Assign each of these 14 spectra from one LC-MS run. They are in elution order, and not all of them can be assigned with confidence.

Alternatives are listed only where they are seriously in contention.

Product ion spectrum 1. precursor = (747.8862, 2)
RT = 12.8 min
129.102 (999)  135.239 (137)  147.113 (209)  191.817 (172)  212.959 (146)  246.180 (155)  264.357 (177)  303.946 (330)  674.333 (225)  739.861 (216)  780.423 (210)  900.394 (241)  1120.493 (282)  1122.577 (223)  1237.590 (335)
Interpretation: KQDDVQGEGYKVK with an M+1 precursor
Posterior probability: 0.99
Modified residues: none | Calculated monoisotopic mass: 1492.7522 Da | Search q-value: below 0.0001 | Residues the ladder does not order: K1-Q2, D4-Q6, G7-E8, G9-Y10
Annotation: 129.10 -> y1-18; 147.11 -> y1; 246.18 -> y2; 674.33 -> b12^2+; 780.42 -> y7; 900.39 -> b8; 1120.49 -> b10; 1122.58 -> y10; 1237.59 -> y11

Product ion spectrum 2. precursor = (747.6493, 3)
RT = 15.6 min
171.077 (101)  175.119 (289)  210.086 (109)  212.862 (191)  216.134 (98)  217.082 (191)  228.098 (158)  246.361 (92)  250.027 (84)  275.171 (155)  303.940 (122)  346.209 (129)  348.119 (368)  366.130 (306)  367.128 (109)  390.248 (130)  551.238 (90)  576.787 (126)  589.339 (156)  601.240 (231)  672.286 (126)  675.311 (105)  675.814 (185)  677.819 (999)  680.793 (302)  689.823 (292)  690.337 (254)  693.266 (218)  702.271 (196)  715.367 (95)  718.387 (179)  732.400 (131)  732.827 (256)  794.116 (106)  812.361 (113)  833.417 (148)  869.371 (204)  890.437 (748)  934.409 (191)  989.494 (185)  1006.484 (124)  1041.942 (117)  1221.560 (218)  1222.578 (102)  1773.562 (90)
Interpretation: ASSEEDGTN(deam)GASEASDEKEAAGK
Posterior probability: 0.85
Could also be: other 0.15
Modified residues: deamidation on N9 | Calculated monoisotopic mass: 2239.9200 Da | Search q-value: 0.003 | Residues the ladder does not order: A1-S2, S3-E5, D6-T8, G10-A11, S12-D16, E17-E19, A21-K23
Annotation: 228.10 -> b3-18; 275.17 -> y3; 346.21 -> y4; 675.31 -> y14^2+; 715.37 -> y7-17; 732.40 -> y7; 732.83 -> y15^2+; 869.37 -> y18^2+; 1041.94 -> y21^2+; 1221.56 -> y12

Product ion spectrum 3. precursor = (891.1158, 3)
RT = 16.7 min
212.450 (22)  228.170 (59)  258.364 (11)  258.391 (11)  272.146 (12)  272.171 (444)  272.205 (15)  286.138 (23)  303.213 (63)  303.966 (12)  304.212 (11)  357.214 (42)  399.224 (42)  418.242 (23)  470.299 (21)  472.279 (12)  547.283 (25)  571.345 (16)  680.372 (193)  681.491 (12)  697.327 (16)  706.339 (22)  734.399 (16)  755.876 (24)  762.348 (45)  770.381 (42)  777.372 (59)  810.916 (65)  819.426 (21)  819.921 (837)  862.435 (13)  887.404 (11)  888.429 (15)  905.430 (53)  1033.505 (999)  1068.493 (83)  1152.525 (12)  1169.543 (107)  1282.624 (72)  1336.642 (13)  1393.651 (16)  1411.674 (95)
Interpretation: no confident match

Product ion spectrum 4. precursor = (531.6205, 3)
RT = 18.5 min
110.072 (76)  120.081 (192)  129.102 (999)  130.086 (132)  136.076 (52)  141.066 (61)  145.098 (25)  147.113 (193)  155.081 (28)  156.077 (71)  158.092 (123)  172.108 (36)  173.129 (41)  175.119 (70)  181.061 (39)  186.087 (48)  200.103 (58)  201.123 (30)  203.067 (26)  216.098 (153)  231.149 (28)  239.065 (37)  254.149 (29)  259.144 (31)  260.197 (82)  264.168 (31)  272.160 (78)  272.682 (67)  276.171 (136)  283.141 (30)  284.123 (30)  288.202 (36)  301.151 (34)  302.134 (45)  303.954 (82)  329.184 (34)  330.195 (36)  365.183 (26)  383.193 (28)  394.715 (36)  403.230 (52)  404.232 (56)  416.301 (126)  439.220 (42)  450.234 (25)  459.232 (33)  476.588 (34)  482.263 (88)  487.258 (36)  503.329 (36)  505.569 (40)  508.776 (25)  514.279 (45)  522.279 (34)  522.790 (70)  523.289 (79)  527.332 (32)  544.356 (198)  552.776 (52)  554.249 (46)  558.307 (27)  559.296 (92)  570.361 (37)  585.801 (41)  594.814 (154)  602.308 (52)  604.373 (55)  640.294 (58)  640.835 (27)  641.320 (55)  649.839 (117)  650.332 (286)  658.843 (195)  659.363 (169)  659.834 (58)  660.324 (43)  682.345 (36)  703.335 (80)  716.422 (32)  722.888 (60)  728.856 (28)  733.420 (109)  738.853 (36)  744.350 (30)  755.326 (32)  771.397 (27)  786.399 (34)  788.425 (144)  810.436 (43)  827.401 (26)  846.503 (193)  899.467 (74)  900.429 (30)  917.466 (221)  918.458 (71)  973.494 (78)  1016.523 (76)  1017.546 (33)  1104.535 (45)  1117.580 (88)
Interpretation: FKQATVEEDQRIK with an M+1 precursor
Posterior probability: 0.99
Modified residues: none | Calculated monoisotopic mass: 1590.8366 Da | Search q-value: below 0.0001 | Residues the ladder does not order: none
Annotation: 120.08 -> imm F; 129.10 -> y1-18; 130.09 -> y1-17; 147.11 -> y1; 172.11 -> internal QA-28; 173.13 -> internal TV-28; 200.10 -> internal QA; 201.12 -> internal TV; 254.15 -> internal ATV-18; 259.14 -> b2-17; 260.20 -> y2; 264.17 -> y4-17^2+; 272.16 -> internal ATV; 272.68 -> y4^2+; 276.17 -> b2; 283.14 -> internal QAT-18; 301.15 -> internal QAT; 329.18 -> b6-18^2+; 330.20 -> y5^2+; 394.72 -> y6^2+; 404.23 -> b3; 416.30 -> y3; 450.23 -> y7-18^2+; 459.23 -> y7^2+; 482.26 -> y12^3+; 508.78 -> y8^2+; 527.33 -> y4-17; 544.36 -> y4; 558.31 -> b5-18; 559.30 -> y9^2+; 585.80 -> y10-18^2+; 594.81 -> y10^2+; 649.84 -> y11-18^2+; 650.33 -> y11-17^2+; 658.84 -> y11^2+; 722.89 -> y12^2+; 771.40 -> y6-17; 788.43 -> y6; 899.47 -> y7-18; 900.43 -> y7-17; 917.47 -> y7; 1016.52 -> y8; 1117.58 -> y9

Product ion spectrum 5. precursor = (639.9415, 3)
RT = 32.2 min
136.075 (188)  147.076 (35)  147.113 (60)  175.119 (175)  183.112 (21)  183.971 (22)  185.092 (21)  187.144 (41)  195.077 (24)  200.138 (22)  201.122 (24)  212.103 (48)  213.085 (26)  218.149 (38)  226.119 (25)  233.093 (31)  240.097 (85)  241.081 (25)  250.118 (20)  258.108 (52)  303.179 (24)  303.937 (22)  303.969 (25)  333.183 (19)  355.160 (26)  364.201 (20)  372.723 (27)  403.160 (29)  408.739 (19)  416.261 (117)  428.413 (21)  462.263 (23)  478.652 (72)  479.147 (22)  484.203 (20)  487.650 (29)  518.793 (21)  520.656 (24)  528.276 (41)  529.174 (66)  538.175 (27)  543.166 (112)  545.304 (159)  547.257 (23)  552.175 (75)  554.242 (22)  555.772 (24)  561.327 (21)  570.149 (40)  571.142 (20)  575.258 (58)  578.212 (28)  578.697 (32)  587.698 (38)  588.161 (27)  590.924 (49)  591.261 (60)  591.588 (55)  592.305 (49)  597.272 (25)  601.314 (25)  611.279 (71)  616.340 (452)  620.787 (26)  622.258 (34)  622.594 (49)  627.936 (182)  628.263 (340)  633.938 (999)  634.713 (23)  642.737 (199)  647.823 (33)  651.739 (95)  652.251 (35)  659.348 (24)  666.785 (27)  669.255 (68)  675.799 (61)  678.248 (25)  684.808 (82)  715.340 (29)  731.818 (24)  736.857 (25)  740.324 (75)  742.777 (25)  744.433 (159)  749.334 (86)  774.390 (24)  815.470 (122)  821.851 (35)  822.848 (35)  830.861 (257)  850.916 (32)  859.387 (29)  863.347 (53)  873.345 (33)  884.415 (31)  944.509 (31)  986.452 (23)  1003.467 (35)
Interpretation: EQYEEEQEAKAELQR with a calcium ion in place of two protons (+37.947 Da) (unlocalised)
Posterior probability: 0.90
Annotation: 136.08 -> imm Y; 175.12 -> y1; 200.14 -> internal AK; 240.10 -> b2-18; 241.08 -> b2-17; 258.11 -> b2; 303.18 -> y2; 372.72 -> y6^2+; 403.16 -> b3-18; 416.26 -> y3; 528.28 -> y4-17; 545.30 -> y4; 554.24 -> y13^3+; 588.16 -> internal QYEE(ca); 592.31 -> y10-18^2+; 601.31 -> y10^2+; 616.34 -> y5; 633.94 -> precursor-18^3+; 642.74 -> b10-18^2+; 651.74 -> b10^2+; 675.80 -> y11-18^2+; 678.25 -> b11-18^2+; 684.81 -> y11^2+; 740.32 -> y12-18^2+; 742.78 -> b12-18^2+; 744.43 -> y6; 749.33 -> y12^2+; 815.47 -> y7; 821.85 -> y13-18^2+; 830.86 -> y13^2+; 863.35 -> b14-18^2+; 944.51 -> y8

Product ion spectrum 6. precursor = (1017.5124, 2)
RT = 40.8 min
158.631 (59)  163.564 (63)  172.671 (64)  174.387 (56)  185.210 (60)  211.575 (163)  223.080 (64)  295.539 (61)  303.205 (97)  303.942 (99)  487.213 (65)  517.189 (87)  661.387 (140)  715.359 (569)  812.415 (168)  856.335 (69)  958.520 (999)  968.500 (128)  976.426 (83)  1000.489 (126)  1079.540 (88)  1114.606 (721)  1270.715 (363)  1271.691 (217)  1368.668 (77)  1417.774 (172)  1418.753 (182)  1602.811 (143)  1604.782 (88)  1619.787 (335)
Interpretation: VSGENEFGVGVPAETKEGVK with an M+1 precursor
Posterior probability: 0.90
Modified residues: none | Calculated monoisotopic mass: 2032.0113 Da | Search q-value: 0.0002 | Residues the ladder does not order: V1-N5, G8-V9, P12-E14, T15-E17, G18-K20
Annotation: 303.21 -> y3; 487.21 -> b5; 661.39 -> y6; 958.52 -> y9; 976.43 -> b10; 1114.61 -> y11; 1270.72 -> y13; 1417.77 -> y14

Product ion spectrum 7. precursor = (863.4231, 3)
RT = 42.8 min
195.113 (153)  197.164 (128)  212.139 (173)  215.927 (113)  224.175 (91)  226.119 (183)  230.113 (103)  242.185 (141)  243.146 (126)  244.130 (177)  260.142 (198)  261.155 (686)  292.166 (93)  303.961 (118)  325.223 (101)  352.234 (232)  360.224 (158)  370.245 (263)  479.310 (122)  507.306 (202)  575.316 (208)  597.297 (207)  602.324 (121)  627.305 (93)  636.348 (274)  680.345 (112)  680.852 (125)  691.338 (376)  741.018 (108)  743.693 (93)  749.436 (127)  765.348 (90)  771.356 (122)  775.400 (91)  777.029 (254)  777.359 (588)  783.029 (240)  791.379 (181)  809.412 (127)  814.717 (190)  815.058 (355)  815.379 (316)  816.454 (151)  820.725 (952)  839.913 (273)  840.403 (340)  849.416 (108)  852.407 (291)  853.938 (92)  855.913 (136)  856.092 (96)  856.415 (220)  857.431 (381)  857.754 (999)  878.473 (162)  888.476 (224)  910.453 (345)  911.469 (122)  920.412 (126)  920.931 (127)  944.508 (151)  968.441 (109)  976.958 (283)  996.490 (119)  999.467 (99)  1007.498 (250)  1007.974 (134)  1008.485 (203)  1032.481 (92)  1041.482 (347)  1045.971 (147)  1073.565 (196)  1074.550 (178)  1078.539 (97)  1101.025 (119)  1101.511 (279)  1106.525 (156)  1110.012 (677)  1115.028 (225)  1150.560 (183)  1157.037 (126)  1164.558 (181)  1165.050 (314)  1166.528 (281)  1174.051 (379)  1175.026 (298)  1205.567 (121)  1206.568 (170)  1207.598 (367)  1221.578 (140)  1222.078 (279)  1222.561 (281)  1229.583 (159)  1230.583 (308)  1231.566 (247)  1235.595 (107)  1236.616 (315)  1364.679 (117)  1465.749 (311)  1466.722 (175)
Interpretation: KIQHELEEAEERADIAESQVNK and a sodium ion in place of a proton (+21.982 Da), position not fixed by the fragments
Posterior probability: 0.45
Could also be: KLQHELEEAEERADIAESQVNK and a sodium ion in place of a proton (+21.982 Da), position not fixed by the fragments 0.45
Annotation under the best match: 224.18 -> b2-18; 242.19 -> b2; 243.15 -> y2-18; 244.13 -> y2-17; 261.16 -> y2; 352.23 -> b3-18; 360.22 -> y3; 370.25 -> b3; 479.31 -> a4; 507.31 -> b4; 575.32 -> y5; 636.35 -> b5; 691.34 -> y12^2+; 749.44 -> b6; 775.40 -> y7; 783.03 -> y20^3+; 791.38 -> y14^2+; 820.73 -> y21^3+; 857.43 -> precursor-18^3+; 857.75 -> precursor-17^3+; 878.47 -> b7; 888.48 -> y8; 920.41 -> y16^2+; 968.44 -> y17-17^2+; 976.96 -> y17^2+; 1032.48 -> y18-18^2+; 1041.48 -> y18^2+; 1074.55 -> y10; 1078.54 -> b9; 1101.51 -> y19-17^2+; 1106.53 -> b19-17^2+; 1110.01 -> y19^2+; 1115.03 -> b19^2+; 1164.56 -> b20^2+; 1165.05 -> y20-18^2+; 1174.05 -> y20^2+; 1207.60 -> b10; 1221.58 -> b21^2+; 1222.08 -> y21-17^2+; 1230.58 -> y21^2+

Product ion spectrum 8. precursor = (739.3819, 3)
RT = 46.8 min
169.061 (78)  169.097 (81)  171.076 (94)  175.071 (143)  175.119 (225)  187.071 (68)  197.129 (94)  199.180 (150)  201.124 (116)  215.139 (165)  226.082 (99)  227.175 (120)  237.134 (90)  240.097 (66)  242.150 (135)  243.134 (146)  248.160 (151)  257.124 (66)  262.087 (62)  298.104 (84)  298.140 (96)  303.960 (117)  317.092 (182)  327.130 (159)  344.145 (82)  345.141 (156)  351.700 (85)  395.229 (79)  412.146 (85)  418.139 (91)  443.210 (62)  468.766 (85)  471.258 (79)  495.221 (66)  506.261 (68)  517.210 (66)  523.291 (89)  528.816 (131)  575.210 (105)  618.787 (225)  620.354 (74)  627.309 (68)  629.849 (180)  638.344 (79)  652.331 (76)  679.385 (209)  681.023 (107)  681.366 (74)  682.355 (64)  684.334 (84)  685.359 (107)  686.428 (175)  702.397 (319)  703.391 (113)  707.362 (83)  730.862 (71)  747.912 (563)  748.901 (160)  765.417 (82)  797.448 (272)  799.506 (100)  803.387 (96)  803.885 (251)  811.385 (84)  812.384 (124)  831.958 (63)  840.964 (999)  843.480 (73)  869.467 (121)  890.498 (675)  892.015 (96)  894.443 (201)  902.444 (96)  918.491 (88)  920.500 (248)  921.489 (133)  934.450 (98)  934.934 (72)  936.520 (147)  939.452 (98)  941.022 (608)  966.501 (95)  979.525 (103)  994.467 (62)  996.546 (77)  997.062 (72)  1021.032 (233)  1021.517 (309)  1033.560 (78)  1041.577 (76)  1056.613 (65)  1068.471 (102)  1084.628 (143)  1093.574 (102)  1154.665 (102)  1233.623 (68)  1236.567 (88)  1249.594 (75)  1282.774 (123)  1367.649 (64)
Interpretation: SSC(cam)TVSVHVSDRVVPPSFVR with an M+1 precursor
Posterior probability: 0.99
Modified residues: carbamidomethylation on C3 | Calculated monoisotopic mass: 2214.1215 Da | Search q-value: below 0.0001 | Residues the ladder does not order: S10-D11, R12-V14, P15-V19
Annotation: 175.07 -> b2; 175.12 -> y1; 317.09 -> b3-18; 351.70 -> y6^2+; 418.14 -> b4-18; 517.21 -> b5-18; 528.82 -> y9^2+; 629.85 -> y11^2+; 679.39 -> y12^2+; 681.02 -> y18^3+; 702.40 -> y6; 747.91 -> y13^2+; 797.45 -> y14^2+; 831.96 -> y15-18^2+; 840.96 -> y15^2+; 890.50 -> y16^2+; 941.02 -> y17^2+

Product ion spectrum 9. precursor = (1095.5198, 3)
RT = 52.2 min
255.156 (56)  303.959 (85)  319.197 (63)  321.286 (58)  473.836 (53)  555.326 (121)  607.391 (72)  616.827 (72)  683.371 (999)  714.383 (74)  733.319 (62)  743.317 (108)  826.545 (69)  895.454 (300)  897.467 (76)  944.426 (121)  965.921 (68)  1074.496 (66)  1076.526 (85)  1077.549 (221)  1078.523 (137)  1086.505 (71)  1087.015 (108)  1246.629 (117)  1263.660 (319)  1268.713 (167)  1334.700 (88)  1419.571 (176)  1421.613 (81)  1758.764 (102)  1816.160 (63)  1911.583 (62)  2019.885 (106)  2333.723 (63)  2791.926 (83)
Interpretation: NKC(cam)GPGEPAYTDEPVNMSAPATVPDPPENVK with an M+3 precursor
Posterior probability: 0.55
Could also be: other 0.45
Annotation: 683.37 -> y6; 743.32 -> b7; 895.45 -> y8; 1077.55 -> y10-18; 1246.63 -> y12-17; 1263.66 -> y12; 1334.70 -> y13; 1419.57 -> b13

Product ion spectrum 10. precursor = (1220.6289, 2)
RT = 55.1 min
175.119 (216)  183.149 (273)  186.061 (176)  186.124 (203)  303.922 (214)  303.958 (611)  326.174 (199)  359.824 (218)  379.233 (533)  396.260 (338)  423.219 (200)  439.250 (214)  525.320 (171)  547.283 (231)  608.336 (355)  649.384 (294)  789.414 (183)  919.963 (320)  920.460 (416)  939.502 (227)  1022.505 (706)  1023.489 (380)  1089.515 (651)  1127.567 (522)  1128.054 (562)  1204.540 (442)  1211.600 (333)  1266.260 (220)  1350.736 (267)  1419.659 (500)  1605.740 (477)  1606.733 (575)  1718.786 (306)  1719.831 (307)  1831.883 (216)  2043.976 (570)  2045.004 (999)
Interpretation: GKPIPDIIWSKDGNELEETAAR with an M+1 precursor
Posterior probability: 0.90
Modified residues: none | Calculated monoisotopic mass: 2438.2442 Da | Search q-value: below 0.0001 | Residues the ladder does not order: G1-K2, P3-I4, P5-D6, S10-K11, G13-E15, L16-E17, E18-A21
Annotation: 175.12 -> y1; 186.12 -> b2; 379.23 -> b4-17; 396.26 -> b4; 439.25 -> internal IPDI; 547.28 -> y5; 608.34 -> b6; 789.41 -> y7; 1022.51 -> y18^2+; 1089.52 -> y10; 1127.57 -> y20^2+; 1204.54 -> y11; 1211.60 -> precursor-17^2+; 1350.74 -> b12; 1419.66 -> y13; 1605.74 -> y14; 1606.73 -> y14 isotope; 1831.88 -> y16; 2043.98 -> y18

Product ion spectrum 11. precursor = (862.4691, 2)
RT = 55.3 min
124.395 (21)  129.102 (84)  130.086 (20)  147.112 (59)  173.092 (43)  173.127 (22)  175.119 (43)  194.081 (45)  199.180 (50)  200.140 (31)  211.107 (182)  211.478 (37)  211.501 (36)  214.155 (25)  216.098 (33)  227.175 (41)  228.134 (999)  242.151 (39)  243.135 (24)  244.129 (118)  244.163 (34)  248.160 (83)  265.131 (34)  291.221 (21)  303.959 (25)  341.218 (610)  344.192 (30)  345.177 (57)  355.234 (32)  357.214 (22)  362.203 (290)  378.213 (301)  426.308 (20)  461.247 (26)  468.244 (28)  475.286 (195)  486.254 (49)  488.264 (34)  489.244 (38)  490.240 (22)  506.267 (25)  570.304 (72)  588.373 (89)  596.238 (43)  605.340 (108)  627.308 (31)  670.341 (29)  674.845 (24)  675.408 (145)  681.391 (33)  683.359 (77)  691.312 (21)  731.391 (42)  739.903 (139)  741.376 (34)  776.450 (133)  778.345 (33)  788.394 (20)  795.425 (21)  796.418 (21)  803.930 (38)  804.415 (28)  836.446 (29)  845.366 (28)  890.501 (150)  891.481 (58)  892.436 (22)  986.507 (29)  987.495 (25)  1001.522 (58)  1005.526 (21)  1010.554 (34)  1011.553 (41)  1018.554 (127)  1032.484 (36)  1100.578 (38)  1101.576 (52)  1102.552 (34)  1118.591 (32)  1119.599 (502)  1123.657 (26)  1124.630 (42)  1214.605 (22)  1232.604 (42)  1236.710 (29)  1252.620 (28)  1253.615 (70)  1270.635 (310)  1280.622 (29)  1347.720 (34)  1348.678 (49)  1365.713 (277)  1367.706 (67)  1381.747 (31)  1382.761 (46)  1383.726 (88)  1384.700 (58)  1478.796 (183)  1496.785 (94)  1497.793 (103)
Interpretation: VQLLHS(fo)QNTSLINTK
Posterior probability: 0.85
Could also be: other 0.15
Modified residues: formylation on S6 | Calculated monoisotopic mass: 1722.9264 Da | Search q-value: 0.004 | Residues the ladder does not order: V1-Q2, H5-S6
Annotation: 129.10 -> y1-18; 130.09 -> y1-17; 147.11 -> y1; 199.18 -> internal LL-28; 200.14 -> a2; 211.11 -> b2-17; 214.16 -> internal QL-28; 216.10 -> internal NT; 227.18 -> internal LL; 228.13 -> b2; 242.15 -> internal QL; 248.16 -> y2; 341.22 -> b3; 344.19 -> y3-18; 345.18 -> y3-17; 355.23 -> internal QLL; 362.20 -> y3; 475.29 -> y4; 588.37 -> y5; 627.31 -> y11-17^2+; 675.41 -> y6; 683.36 -> y12-18^2+; 739.90 -> y13-18^2+; 776.45 -> y7; 803.93 -> y14-18^2+; 804.42 -> y14-17^2+; 890.50 -> y8; 1001.52 -> y9-17; 1018.55 -> y9; 1252.62 -> y11-18; 1253.62 -> y11-17; 1270.64 -> y11; 1365.71 -> y12-18; 1383.73 -> y12; 1478.80 -> y13-18; 1496.79 -> y13; 1497.79 -> y13 isotope

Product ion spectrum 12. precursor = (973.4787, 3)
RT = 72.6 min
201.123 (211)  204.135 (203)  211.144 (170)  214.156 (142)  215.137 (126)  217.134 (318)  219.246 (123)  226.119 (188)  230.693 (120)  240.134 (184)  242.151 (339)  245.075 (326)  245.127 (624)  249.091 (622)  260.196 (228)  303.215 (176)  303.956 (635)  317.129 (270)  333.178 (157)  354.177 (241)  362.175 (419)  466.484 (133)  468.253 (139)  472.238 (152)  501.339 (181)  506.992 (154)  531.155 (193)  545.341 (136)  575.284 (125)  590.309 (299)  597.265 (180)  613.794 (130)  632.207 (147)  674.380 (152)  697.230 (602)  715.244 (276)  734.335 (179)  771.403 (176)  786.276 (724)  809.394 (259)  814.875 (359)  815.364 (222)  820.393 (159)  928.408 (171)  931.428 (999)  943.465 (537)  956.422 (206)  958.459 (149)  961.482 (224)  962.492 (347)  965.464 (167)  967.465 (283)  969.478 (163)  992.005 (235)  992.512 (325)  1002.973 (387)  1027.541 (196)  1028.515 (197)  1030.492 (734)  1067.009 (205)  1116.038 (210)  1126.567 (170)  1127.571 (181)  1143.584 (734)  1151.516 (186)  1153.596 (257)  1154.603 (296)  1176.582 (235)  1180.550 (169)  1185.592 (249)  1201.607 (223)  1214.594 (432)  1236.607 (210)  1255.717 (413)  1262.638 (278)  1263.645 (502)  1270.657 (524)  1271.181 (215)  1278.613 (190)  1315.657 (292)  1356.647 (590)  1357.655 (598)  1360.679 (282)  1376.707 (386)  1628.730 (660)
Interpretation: M(ox)TLWWEAPLNDGC(cam)APVTHYIIEKR with an M+2 precursor
Posterior probability: 0.80
Could also be: M(ox)TLWWEAPLN(deam)DGC(cam)APVTHYIIEKR with an M+1 precursor 0.10
Annotation under the best match: 249.09 -> b2; 303.22 -> y2; 362.18 -> b3; 545.34 -> y4; 734.34 -> b5; 967.47 -> b8-64; 992.01 -> y17^2+; 992.51 -> y17^2+ isotope; 1176.58 -> y20-17^2+; 1255.72 -> y10

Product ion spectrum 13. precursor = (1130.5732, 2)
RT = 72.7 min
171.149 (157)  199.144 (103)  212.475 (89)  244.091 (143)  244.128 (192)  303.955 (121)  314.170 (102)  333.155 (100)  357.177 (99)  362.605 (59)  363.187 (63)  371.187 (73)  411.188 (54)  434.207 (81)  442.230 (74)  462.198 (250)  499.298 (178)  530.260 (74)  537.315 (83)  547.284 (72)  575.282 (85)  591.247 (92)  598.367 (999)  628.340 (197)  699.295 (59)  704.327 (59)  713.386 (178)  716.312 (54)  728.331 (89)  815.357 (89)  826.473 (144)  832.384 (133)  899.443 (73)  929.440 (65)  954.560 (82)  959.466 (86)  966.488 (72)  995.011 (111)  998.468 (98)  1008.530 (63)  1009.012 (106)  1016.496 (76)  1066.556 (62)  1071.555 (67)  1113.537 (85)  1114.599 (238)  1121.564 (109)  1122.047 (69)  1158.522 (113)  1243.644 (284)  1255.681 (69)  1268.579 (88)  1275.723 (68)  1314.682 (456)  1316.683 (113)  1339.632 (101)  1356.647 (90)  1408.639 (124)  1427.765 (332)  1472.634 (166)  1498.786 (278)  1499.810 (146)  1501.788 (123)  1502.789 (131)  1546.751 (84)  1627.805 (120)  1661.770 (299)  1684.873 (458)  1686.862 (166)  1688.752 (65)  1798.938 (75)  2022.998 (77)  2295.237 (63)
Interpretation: AFNELGEALAEC(cam)KLDVRVPQ with an M+1 precursor
Posterior probability: 0.99
Modified residues: carbamidomethylation on C12 | Calculated monoisotopic mass: 2258.1365 Da | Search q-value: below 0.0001 | Residues the ladder does not order: A1-N3, G6-E7, R17-V18, P19-Q20
Annotation: 244.09 -> internal NE; 244.13 -> y2; 314.17 -> internal EAL; 333.16 -> b3; 357.18 -> internal NEL; 462.20 -> b4; 499.30 -> y4; 547.28 -> a5; 575.28 -> b5; 598.37 -> y5; 713.39 -> y6; 815.36 -> b8-17; 826.47 -> y7; 832.38 -> b8; 954.56 -> y8; 1016.50 -> b10; 1114.60 -> y9; 1121.56 -> precursor-17^2+; 1243.64 -> y10; 1314.68 -> y11; 1427.77 -> y12; 1498.79 -> y13; 1546.75 -> b14; 1661.77 -> b15; 1684.87 -> y15

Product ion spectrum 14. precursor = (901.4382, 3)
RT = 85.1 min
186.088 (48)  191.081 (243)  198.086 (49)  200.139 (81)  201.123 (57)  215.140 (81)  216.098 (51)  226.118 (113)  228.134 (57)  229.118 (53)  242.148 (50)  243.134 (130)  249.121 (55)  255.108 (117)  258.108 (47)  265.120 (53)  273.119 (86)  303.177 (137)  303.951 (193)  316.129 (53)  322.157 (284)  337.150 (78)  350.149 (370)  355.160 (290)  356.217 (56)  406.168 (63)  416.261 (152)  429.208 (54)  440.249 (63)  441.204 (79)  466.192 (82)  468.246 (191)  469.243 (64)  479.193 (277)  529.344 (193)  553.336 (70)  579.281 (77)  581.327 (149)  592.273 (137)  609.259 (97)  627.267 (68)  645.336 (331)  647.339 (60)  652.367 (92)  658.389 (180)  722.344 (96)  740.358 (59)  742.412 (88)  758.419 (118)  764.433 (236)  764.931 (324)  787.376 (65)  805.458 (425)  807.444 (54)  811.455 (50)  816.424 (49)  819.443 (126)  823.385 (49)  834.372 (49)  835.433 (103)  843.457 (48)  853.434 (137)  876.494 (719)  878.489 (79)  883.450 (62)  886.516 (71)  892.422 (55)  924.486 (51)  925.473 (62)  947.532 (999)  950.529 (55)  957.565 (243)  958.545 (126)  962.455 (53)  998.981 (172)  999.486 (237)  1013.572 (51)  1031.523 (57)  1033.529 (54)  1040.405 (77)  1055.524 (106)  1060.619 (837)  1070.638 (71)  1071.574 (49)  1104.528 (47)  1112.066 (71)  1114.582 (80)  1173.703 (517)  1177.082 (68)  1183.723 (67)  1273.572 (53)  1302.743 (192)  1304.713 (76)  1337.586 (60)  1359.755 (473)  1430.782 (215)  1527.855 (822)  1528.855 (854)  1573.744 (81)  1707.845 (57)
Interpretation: YWELIYEDC(cam)MDLIAKLPC(cam)VAAK with an M+1 precursor
Posterior probability: 0.90
Modified residues: carbamidomethylation on C9 and carbamidomethylation on C18 | Calculated monoisotopic mass: 2700.3002 Da | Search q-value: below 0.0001 | Residues the ladder does not order: Y1-W2, Y6-D11, P17-K22
Annotation: 200.14 -> y2-18; 201.12 -> y2-17; 322.16 -> a2; 350.15 -> b2; 479.19 -> b3; 592.27 -> b4; 645.34 -> y6; 758.42 -> y7; 886.52 -> y8; 957.57 -> y9; 998.98 -> y17^2+; 999.49 -> y17^2+ isotope; 1055.52 -> y18^2+; 1070.64 -> y10; 1112.07 -> y19^2+; 1183.72 -> y11

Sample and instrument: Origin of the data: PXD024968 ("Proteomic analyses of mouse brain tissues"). organism=Mus musculus. Digest: trypsin. Fragmentation: HCD; instrument: Q Exactive HF.